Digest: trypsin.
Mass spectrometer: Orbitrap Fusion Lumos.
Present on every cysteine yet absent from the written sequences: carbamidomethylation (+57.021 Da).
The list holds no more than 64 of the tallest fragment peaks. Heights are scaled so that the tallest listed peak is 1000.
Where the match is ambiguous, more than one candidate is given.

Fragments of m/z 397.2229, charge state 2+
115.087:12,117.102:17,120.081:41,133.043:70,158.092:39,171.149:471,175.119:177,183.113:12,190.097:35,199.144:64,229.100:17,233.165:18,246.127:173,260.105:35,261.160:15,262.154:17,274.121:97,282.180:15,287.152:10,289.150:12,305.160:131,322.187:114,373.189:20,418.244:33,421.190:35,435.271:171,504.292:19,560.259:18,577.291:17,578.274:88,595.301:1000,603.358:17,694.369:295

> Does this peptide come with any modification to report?
No modifications to list.

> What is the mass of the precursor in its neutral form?
Multiplying (m/z − 1.00728) by 2 gives a neutral mass of 792.431 Da.

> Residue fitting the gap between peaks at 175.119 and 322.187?
Measured gap 147.068 versus residue mass 147.068: a match to phenylalanine (F).

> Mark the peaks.
120.081,imm F
158.092,y_1-NH3
171.149,a_2
175.119,y_1
199.144,b_2
274.121,internal-MAA
305.160,y_2-NH3
322.187,y_2
373.189,internal-VMAA
421.190,internal-MAAF
578.274,y_5-NH3
595.301,y_5
694.369,y_6

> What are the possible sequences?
{"VVMAAFR": 0.95}

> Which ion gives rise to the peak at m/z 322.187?
The peak at m/z 322.187 belongs to y_2, i.e. the last 2 residues (FR), charge 1+.